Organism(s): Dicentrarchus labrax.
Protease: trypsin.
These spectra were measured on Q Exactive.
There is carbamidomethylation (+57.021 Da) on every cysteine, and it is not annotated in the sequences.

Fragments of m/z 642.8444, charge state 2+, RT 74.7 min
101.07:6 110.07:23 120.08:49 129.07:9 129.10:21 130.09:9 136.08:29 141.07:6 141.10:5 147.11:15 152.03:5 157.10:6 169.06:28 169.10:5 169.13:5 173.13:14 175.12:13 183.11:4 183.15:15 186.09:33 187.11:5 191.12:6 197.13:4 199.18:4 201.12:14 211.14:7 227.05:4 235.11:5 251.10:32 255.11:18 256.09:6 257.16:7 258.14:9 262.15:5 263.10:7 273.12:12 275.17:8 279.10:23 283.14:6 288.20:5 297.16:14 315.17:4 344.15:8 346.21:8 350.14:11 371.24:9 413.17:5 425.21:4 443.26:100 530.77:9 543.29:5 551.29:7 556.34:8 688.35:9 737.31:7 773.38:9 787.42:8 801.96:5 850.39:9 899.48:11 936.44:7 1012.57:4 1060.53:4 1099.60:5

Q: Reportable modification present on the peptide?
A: None.

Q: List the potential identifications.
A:
  GQSIDDLIPAQK (99%)

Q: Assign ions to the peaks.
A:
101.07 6 imm. Q
110.07 23 n/a
120.08 49 n/a
129.07 9 n/a
129.10 21 y1-H2O
130.09 9 y1-NH3
136.08 29 n/a
141.07 6 n/a
141.10 5 n/a
147.11 15 y1
152.03 5 n/a
157.10 6 n/a
169.06 28 b2-NH3
169.10 5 n/a
169.13 5 n/a
173.13 14 n/a
175.12 13 n/a
183.11 4 n/a
183.15 15 n/a
186.09 33 b2
187.11 5 n/a
191.12 6 n/a
197.13 4 n/a
199.18 4 n/a
201.12 14 n/a
211.14 7 n/a
227.05 4 n/a
235.11 5 n/a
251.10 32 n/a
255.11 18 b3-H2O
256.09 6 b3-NH3
257.16 7 y2-H2O
258.14 9 y2-NH3
262.15 5 n/a
263.10 7 n/a
273.12 12 b3
275.17 8 y2
279.10 23 n/a
283.14 6 n/a
288.20 5 n/a
297.16 14 internal PAQ
315.17 4 n/a
344.15 8 internal IDD
346.21 8 y3
350.14 11 n/a
371.24 9 n/a
413.17 5 n/a
425.21 4 n/a
443.26 100 y4
530.77 9 n/a
543.29 5 n/a
551.29 7 n/a
556.34 8 y5
688.35 9 n/a
737.31 7 n/a
773.38 9 n/a
787.42 8 n/a
801.96 5 n/a
850.39 9 n/a
899.48 11 y8
936.44 7 n/a
1012.57 4 y9
1060.53 4 n/a
1099.60 5 y10
Likely also present: LSFYETGDVPR, 2+, precursor 642.32. Ions: 175.12 y1, 201.12 b2, 371.24 y3, 543.29 y5, 773.38 y7, 936.44 y8